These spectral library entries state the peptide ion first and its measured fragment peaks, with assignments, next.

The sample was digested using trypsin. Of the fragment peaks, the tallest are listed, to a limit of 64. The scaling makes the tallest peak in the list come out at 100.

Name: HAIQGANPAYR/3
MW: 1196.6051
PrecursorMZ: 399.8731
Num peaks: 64
87.058 3
110.071 6 imm. H
169.094 2 int PA
175.116 6 y1
181.108 3 a2
207.109 2
209.102 18 b2
243.114 2
304.176 9 b3-18
321.146 3
321.160 3 y2-17
322.184 14 b3
338.172 6
338.185 7 y2
339.212 10
349.178 2
377.158 2
392.192 2 y3-17
409.217 23 y3
422.245 2
422.248 2 a4
448.187 2
450.241 7
450.244 14 b4
462.246 2
465.219 2
479.267 4 a5
489.251 7 b5-18
490.240 11 b5-17
506.267 29
506.271 98 y4
507.266 100 b5
516.251 2
544.247 3
550.298 3
550.316 5
560.295 3 b6-18
561.270 2
561.285 4 b6-17
575.263 3
575.287 11
575.305 8
578.298 5
578.302 36 b6
579.285 2
586.258 17
595.329 4
603.287 4 y5-17
620.307 3
620.310 38 y5
621.295 2
631.265 5
631.288 16
647.317 2
647.326 3
657.287 2
675.334 2
692.343 15 b7
693.356 3
748.358 2 y7
748.396 2
799.376 2
1180.559 8
1180.596 9
Assignment confidence: 99%